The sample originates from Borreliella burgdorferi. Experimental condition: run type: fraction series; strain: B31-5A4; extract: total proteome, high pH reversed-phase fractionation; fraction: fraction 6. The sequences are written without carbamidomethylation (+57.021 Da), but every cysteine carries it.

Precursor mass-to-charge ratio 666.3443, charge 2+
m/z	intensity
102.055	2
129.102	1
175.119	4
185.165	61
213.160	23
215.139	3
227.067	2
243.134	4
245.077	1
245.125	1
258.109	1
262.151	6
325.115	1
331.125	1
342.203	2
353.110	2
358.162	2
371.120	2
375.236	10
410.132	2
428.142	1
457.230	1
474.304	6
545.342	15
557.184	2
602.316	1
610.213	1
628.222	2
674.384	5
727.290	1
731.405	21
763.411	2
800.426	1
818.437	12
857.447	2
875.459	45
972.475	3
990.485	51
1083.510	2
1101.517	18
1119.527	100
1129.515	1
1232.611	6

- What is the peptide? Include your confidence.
  - VIEN[+0.9840]ENKEIN[+0.9840]K, probability 90%

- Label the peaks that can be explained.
  262.151 y2+
375.236 y3+
875.459 y7+
990.485 y8+
1119.527 y9+
1232.611 y10+
213.160 b2+
342.203 b3+
457.230 b4+
129.102 y1-H2O+
245.125 y2-NH3+
857.447 y7-H2O+
972.475 y8-H2O+
1101.517 y9-H2O+
185.165 a2+
215.139 IE-CO internal
227.067 EN[+0.9840]-H2O internal
243.134 IE internal
245.077 EN[+0.9840] internal
358.162 IEN[+0.9840] internal
102.055 E immonium

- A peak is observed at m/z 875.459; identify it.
  At m/z 875.459 the ion is y7+, which denotes the last 7 residues (ENKEINK), charge 1+.

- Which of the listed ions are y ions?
  y2, y3, y7, y8, y9 and y10.

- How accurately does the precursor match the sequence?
  We calculate m/z 666.3381, so the error is +9.3 ppm.

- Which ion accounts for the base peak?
  The ion y9+ accounts for m/z 1119.527: the last 9 residues (ENENKEINK), charge 1+.